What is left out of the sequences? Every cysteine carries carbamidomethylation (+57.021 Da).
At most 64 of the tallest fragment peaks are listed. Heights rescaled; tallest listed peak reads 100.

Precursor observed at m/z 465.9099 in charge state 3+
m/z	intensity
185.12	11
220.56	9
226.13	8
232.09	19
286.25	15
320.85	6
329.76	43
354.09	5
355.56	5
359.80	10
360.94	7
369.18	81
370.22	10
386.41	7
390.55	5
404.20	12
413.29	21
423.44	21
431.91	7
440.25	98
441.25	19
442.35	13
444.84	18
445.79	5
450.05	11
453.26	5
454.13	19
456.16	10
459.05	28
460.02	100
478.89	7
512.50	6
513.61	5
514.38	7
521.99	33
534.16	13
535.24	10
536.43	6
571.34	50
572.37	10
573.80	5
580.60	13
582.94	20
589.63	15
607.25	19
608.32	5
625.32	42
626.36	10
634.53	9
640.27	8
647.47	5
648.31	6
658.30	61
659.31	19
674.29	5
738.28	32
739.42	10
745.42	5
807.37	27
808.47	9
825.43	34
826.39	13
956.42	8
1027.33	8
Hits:
- AGPKPSSLSMAHGR | 99%
PTMs: none
Theoretical neutral mass: 1394.7089 Da
Bonds covered: 9 of 13
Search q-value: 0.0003
From protein: Protein bassoon (Bsn, O88778)
Organism: Rattus norvegicus
Precursor neutral mass: 1394.708 Da
Stretches of unproven order: A1-G2, P5-S7, G13-R14
Peak identities:
185.12	11	y3++
220.56	9	y4++
226.13	8	b3
232.09	19	y2
286.25	15	y5++
320.85	6	?
329.76	43	y6++
354.09	5	b4
355.56	5	?
359.80	10	?
360.94	7	?
369.18	81	y3
370.22	10	y3 isotope
386.41	7	y7++
390.55	5	?
404.20	12	b9-H2O++
413.29	21	b9++
423.44	21	?
431.91	7	?
440.25	98	y4
441.25	19	y4 isotope
442.35	13	?
444.84	18	?
445.79	5	?
450.05	11	?
453.26	5	?
454.13	19	?
456.16	10	?
459.05	28	?
460.02	100	prec-H2O+++
478.89	7	b10++
512.50	6	?
513.61	5	?
514.38	7	b11++
521.99	33	y10++
534.16	13	?
535.24	10	?
536.43	6	?
571.34	50	y5
572.37	10	y5 isotope
573.80	5	b12-H2O++
580.60	13	?
582.94	20	b12++
589.63	15	?
607.25	19	?
608.32	5	?
625.32	42	b7
626.36	10	b7 isotope
634.53	9	y12++
640.27	8	y6-H2O
647.47	5	?
648.31	6	?
658.30	61	y6
659.31	19	y6 isotope
674.29	5	?
738.28	32	b8
739.42	10	b8 isotope
745.42	5	?
807.37	27	?
808.47	9	?
825.43	34	b9
826.39	13	b9 isotope
956.42	8	b10
1027.33	8	?

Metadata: The study's record names Mus musculus and Rattus norvegicus. Proteolysis: trypsin. Fragments were measured at unit resolution, so match them within 0.5 m/z.